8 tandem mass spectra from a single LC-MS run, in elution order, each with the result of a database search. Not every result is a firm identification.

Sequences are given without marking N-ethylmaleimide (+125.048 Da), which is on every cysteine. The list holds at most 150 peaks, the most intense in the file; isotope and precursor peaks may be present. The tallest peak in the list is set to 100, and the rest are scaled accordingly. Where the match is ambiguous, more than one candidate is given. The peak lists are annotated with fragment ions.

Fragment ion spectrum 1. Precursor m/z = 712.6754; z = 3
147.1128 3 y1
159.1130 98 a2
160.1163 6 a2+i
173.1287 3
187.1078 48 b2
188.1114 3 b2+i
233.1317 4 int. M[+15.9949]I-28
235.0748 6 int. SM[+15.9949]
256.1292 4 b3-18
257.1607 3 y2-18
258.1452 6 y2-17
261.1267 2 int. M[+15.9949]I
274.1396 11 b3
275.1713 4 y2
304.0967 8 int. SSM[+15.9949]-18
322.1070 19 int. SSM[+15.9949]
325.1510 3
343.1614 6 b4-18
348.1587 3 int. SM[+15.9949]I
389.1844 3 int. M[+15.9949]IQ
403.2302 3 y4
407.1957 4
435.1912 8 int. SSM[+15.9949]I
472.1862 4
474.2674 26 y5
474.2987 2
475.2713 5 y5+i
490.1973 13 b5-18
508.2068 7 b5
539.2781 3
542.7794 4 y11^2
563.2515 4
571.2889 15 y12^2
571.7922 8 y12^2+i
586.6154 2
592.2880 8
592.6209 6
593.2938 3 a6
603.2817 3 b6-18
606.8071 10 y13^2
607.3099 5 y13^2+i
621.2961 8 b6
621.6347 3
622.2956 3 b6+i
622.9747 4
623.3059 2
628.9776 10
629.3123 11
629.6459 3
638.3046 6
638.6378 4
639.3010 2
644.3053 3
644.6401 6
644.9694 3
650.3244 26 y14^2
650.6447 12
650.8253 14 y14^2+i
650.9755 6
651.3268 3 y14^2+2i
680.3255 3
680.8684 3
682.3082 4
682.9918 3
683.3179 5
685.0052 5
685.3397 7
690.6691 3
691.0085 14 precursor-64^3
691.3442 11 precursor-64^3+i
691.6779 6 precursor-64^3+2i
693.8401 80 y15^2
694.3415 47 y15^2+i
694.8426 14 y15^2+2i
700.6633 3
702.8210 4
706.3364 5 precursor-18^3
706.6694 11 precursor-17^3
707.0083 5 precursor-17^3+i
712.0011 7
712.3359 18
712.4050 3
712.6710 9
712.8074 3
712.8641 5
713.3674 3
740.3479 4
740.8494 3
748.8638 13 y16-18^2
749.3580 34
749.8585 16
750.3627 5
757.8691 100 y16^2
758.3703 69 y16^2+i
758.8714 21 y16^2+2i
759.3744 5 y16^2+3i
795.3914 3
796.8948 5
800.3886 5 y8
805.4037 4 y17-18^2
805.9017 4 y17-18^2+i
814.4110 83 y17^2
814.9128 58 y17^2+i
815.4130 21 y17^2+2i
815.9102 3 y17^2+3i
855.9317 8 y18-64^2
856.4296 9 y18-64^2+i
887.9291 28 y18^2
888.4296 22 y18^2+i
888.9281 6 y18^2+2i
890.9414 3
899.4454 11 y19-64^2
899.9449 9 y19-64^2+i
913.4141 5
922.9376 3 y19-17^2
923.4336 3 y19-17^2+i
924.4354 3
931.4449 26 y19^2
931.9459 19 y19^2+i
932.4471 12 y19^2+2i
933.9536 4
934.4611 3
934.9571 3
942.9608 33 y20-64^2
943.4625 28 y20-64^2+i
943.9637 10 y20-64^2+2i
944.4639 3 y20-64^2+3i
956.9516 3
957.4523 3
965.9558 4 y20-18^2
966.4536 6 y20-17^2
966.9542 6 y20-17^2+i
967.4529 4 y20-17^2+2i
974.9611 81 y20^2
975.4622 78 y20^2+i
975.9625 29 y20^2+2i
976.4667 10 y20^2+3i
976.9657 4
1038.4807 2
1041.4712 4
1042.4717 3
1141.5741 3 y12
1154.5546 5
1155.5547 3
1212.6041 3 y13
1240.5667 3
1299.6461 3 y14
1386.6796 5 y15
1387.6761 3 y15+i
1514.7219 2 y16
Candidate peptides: {"SVSSM[+15.9949]IQSSAGGARPNDAGAQK selected as M+1": "99%"}
Bonds covered: 15 of 21

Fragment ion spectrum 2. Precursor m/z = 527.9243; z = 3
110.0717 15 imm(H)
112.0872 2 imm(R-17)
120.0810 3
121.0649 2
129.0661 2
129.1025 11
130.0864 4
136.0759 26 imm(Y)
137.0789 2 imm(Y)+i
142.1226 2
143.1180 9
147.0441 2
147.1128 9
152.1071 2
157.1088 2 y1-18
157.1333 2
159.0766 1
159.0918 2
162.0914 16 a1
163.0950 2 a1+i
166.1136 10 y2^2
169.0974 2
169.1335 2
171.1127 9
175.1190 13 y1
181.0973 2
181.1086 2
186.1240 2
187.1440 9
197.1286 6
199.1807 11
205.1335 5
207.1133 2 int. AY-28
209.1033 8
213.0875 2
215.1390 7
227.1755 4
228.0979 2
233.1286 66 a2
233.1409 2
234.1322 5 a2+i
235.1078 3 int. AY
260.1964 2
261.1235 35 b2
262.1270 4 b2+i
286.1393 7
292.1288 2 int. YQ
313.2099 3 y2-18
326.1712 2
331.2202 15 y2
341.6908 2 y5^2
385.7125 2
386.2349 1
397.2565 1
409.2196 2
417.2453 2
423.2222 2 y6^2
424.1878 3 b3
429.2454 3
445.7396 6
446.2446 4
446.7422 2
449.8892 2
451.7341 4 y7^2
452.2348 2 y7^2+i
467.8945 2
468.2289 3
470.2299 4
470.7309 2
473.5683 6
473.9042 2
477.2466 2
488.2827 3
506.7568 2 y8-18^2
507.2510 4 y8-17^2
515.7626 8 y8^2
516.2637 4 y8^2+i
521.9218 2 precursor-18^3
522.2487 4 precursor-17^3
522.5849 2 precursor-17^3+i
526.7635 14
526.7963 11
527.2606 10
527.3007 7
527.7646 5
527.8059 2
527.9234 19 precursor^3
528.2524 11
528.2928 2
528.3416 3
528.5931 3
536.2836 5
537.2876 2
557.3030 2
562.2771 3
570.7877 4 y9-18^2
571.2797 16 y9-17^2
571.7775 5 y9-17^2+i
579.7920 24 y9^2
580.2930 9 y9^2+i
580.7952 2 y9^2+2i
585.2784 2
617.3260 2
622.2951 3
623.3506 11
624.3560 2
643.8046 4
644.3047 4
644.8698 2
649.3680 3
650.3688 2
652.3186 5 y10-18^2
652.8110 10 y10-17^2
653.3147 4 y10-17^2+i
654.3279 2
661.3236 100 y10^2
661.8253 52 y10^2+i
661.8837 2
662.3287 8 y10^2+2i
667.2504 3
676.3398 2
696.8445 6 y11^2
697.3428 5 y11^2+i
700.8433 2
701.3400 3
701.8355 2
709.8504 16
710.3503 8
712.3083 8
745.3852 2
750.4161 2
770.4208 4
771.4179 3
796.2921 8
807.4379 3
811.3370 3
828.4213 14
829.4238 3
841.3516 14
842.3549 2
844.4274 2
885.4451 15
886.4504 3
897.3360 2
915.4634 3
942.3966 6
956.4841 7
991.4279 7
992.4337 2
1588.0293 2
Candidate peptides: {"[+26.0157]-YAYQQGYHVDRR": "70%"}

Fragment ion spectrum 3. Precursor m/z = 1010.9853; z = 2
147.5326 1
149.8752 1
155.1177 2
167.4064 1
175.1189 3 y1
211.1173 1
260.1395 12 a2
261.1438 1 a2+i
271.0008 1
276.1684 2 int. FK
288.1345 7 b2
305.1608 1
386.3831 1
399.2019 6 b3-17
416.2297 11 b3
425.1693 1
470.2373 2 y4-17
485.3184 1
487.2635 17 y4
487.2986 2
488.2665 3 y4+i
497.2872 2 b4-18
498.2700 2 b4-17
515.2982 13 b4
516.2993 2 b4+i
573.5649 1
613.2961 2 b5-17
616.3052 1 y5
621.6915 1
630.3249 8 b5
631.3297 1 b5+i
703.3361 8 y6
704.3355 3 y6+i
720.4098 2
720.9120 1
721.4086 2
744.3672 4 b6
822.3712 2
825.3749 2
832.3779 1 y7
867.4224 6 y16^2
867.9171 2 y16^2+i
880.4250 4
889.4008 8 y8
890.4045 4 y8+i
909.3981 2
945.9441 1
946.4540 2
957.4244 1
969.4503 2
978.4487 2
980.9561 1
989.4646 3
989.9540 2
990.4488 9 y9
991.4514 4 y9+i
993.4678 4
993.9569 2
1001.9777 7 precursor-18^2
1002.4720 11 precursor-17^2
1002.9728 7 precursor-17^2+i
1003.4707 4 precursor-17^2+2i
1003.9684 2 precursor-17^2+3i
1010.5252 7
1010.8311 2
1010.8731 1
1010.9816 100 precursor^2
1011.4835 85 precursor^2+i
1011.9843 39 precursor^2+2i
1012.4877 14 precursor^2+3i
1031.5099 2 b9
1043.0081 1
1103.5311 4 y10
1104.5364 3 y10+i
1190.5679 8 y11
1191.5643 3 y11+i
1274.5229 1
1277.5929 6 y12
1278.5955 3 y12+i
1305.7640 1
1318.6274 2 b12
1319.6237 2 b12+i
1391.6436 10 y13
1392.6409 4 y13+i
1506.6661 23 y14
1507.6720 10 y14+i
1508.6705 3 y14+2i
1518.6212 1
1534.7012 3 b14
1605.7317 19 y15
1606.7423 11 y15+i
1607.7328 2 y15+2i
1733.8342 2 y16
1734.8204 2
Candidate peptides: {"[+26.0157]-NFKVDNSSLTGESEPQSR": "85%"}
Bonds covered: 14 of 17

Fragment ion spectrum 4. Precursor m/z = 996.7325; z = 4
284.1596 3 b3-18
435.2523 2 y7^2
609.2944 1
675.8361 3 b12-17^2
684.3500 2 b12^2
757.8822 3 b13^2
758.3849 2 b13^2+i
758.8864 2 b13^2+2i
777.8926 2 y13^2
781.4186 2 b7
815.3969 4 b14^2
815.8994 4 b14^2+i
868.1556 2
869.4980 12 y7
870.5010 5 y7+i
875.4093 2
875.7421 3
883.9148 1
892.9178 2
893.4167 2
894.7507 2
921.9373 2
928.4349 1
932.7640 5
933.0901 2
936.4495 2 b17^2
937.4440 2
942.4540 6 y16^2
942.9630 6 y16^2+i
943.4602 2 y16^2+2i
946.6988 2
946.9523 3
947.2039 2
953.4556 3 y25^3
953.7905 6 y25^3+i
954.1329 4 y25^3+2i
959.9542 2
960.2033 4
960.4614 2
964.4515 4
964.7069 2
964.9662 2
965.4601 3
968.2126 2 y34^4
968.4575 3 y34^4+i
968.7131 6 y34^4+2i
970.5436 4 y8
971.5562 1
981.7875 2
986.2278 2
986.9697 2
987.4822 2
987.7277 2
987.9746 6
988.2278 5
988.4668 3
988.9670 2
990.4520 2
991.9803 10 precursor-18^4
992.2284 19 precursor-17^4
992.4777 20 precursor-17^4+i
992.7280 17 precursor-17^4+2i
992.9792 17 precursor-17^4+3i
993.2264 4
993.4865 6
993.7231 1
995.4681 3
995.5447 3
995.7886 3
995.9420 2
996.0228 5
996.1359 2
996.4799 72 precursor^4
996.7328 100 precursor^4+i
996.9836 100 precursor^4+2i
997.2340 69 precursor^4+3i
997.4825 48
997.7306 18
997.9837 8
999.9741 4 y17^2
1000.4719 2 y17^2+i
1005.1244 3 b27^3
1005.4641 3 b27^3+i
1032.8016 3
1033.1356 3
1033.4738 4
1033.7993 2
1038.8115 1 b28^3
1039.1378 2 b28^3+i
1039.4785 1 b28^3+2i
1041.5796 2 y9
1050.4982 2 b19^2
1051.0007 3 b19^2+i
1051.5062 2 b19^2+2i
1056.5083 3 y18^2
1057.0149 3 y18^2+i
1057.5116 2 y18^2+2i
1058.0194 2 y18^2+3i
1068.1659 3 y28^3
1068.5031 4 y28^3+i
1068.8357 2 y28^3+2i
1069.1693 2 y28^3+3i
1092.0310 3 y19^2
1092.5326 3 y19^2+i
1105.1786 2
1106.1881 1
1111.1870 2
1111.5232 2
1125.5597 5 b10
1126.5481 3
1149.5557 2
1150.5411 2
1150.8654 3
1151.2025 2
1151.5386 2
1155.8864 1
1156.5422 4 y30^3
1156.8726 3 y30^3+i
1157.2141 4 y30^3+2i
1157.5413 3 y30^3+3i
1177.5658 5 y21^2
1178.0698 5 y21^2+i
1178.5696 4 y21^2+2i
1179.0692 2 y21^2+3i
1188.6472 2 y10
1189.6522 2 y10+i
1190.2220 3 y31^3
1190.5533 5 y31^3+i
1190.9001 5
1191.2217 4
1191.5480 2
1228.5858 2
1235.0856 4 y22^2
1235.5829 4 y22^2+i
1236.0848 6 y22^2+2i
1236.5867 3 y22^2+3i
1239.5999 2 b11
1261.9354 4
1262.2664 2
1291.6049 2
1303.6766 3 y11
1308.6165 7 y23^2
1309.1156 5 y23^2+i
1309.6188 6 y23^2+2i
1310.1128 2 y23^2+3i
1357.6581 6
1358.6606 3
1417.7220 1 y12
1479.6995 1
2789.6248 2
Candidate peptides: {"ISTLTHQTQDNKFDGNAIDSQNHNDFATPPRPQFK selected as M+1": "99%"}
Bonds covered: 20 of 34

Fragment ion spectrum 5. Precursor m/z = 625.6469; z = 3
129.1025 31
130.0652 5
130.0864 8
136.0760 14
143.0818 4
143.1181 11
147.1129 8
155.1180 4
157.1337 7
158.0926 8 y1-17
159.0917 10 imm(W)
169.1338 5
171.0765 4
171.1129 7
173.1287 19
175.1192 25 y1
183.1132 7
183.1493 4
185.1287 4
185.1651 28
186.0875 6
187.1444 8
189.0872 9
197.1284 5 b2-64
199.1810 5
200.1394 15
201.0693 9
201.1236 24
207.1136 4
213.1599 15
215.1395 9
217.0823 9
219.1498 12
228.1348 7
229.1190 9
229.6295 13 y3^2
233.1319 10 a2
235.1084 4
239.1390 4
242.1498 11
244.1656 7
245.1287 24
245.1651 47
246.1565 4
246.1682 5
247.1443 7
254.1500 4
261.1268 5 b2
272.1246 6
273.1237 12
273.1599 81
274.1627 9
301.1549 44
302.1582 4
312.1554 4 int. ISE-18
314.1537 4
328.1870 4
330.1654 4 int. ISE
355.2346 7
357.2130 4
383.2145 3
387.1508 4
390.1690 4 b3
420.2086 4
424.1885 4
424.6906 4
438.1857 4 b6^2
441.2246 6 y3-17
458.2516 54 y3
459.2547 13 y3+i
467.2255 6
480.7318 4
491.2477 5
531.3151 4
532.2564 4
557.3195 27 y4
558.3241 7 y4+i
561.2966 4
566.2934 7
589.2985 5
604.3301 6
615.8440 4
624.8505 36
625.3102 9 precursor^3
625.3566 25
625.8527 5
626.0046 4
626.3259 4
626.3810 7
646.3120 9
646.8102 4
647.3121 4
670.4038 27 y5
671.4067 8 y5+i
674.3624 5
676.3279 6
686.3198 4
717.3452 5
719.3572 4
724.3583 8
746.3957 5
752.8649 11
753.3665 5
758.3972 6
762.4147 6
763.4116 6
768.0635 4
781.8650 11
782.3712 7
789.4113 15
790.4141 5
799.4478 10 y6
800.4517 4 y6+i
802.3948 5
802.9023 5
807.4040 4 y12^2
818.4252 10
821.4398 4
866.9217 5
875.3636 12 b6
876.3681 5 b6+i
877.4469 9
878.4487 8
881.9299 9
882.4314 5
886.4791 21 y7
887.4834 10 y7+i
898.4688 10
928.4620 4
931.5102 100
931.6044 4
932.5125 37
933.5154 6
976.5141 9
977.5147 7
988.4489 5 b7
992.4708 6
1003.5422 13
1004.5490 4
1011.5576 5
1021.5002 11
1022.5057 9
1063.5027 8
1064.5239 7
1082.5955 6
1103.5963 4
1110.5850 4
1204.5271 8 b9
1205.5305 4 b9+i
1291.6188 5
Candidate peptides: {"M[+15.9949]LEKECISEIVPWR selected as M+1": "99%"}
Bonds covered: 9 of 13

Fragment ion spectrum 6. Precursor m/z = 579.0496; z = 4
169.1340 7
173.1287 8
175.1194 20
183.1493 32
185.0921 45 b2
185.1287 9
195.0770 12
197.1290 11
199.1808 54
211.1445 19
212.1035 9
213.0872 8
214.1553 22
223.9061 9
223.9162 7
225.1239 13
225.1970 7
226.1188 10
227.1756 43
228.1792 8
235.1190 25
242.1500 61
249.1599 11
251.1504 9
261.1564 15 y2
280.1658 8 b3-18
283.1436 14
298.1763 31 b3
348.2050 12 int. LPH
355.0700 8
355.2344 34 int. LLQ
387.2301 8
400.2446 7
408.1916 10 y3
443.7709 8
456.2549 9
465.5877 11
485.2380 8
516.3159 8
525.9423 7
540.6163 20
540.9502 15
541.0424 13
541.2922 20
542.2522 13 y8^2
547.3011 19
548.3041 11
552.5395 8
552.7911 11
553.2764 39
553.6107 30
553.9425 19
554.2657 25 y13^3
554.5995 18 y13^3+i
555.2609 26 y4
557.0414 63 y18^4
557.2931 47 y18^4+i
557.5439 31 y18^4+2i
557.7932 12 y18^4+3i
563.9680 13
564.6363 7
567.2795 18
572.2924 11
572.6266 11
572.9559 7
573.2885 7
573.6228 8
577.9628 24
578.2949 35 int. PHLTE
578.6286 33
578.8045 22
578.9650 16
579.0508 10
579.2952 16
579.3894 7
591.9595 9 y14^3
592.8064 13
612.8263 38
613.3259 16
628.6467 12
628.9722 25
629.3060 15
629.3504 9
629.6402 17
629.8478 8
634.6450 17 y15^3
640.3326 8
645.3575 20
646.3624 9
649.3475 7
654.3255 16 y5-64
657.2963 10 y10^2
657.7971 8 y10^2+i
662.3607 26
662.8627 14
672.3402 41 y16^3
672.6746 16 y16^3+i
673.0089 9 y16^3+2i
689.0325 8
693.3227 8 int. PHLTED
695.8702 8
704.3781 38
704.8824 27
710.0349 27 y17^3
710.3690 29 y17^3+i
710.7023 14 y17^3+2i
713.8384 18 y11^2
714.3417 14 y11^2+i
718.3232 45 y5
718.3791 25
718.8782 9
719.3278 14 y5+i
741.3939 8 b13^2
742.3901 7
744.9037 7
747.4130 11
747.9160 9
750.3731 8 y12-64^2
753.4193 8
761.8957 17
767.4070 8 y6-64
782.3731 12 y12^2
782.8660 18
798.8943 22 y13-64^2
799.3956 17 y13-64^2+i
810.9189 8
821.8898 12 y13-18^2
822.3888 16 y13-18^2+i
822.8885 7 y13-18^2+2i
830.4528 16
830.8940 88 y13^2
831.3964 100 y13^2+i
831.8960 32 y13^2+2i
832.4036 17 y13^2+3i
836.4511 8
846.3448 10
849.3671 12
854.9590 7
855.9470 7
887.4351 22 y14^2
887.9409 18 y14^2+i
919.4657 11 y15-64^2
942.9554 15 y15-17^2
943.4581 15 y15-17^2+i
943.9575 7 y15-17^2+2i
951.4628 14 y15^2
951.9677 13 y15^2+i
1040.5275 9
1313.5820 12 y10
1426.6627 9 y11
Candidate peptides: {"SPLLQLPHLTEDHLYFM[+15.9949]NK selected as M+1": "99%"}
Bonds covered: 15 of 18

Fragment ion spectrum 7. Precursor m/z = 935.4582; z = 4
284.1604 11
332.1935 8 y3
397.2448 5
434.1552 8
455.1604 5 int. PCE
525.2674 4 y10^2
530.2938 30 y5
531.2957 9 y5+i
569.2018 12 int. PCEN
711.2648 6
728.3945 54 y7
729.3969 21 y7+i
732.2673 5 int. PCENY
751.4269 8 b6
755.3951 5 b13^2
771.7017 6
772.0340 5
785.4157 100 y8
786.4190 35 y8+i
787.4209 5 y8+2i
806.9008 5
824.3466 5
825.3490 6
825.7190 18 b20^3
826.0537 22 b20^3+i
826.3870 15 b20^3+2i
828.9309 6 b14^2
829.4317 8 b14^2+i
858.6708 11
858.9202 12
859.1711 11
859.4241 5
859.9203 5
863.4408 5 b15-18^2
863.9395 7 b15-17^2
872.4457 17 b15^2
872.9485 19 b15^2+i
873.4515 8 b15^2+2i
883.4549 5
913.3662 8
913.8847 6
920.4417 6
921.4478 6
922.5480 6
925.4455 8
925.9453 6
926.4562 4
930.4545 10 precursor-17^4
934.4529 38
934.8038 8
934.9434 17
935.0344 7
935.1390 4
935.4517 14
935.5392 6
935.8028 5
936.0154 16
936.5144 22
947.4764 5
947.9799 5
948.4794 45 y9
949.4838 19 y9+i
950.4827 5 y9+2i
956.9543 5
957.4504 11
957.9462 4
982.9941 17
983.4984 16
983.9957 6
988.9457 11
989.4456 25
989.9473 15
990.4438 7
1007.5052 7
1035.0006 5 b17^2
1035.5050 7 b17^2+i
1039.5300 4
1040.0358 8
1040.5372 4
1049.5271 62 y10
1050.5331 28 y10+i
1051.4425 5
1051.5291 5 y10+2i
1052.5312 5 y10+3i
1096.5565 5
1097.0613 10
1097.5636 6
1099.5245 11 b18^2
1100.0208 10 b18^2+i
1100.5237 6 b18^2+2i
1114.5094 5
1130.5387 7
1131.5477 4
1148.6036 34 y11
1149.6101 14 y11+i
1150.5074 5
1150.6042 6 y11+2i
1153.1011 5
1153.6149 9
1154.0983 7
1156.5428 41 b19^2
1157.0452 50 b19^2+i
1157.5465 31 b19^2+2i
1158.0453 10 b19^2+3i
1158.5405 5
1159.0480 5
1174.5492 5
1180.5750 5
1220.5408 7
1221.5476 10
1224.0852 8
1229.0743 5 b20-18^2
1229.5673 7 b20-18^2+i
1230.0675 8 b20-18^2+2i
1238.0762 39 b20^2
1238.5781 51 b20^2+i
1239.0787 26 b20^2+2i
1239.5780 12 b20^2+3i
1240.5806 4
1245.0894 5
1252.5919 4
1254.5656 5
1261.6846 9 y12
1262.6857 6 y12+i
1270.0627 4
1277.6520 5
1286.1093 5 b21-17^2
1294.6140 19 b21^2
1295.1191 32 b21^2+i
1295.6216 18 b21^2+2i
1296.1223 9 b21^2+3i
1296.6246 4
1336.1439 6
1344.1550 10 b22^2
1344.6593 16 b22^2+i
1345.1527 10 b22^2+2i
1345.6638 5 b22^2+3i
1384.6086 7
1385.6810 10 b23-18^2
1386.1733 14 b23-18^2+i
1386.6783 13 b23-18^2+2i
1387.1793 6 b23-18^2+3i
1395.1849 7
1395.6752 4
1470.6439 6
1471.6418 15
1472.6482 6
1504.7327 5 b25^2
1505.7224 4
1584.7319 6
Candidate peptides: {"IQKFPHPGTQFVEFSPCENYLVTYGPTPTGQK selected as M+3": "99%"}
Bonds covered: 15 of 31

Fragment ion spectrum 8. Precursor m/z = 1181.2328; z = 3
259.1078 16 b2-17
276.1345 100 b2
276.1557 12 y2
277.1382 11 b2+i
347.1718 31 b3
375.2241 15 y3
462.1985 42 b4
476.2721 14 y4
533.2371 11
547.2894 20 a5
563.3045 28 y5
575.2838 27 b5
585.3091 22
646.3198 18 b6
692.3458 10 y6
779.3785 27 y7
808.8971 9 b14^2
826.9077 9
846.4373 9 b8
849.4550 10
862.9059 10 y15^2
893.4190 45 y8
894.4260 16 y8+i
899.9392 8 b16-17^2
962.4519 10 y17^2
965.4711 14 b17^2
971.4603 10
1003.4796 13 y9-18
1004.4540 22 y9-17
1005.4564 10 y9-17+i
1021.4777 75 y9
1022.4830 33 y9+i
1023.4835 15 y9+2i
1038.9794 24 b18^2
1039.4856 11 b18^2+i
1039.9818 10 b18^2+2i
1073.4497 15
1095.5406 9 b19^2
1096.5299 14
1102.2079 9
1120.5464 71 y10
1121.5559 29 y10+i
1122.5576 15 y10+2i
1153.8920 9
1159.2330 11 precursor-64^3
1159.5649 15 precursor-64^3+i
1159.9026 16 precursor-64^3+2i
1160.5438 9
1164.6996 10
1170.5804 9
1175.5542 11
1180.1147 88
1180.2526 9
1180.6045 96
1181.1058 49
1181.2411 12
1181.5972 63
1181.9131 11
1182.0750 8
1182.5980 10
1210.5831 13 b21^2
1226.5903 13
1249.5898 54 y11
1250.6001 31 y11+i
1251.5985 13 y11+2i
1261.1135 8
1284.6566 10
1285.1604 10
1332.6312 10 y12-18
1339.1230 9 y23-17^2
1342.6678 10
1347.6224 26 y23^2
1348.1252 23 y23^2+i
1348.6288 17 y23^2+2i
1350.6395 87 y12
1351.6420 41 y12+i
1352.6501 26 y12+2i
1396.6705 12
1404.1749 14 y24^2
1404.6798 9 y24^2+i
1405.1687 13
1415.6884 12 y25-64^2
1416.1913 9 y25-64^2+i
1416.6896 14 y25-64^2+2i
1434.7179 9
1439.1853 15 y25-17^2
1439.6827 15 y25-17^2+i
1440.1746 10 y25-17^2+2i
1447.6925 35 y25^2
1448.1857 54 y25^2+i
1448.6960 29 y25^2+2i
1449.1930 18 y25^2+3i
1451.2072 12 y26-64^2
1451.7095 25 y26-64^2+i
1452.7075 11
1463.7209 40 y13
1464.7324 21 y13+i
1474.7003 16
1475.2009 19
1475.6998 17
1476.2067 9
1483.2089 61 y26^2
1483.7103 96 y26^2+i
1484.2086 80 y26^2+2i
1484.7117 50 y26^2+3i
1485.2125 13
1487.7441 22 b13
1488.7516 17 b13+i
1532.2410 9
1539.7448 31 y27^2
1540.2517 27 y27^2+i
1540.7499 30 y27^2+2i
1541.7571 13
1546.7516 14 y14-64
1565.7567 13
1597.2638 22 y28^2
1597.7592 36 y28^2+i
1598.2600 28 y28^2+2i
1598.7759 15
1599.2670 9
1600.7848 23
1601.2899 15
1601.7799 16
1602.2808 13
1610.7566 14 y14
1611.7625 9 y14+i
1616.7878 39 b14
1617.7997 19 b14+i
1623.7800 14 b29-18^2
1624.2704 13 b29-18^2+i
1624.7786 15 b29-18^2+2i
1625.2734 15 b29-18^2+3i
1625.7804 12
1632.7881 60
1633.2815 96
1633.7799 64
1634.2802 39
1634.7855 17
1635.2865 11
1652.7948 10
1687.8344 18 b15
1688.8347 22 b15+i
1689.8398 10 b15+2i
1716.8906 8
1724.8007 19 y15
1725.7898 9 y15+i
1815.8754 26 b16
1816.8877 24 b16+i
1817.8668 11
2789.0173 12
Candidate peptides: {"FQADIASLNERLEEAQNM[+15.9949]LTEVQNSESTVEK selected as M+2": "99%"}
Bonds covered: 24 of 30

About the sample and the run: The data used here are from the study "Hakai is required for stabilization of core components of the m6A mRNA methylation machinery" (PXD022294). Sample source (organism): Drosophila melanogaster. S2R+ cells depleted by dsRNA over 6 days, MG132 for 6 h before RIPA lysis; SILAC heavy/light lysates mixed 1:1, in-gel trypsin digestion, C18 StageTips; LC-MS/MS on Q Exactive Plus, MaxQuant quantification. Sample conditions: strain: S2R+; material: cells; genotype: control knockdown (lacZ dsRNA). Protein digestion was performed with trypsin. Mass spectrometer: Q Exactive Plus. Fragmentation method: HCD.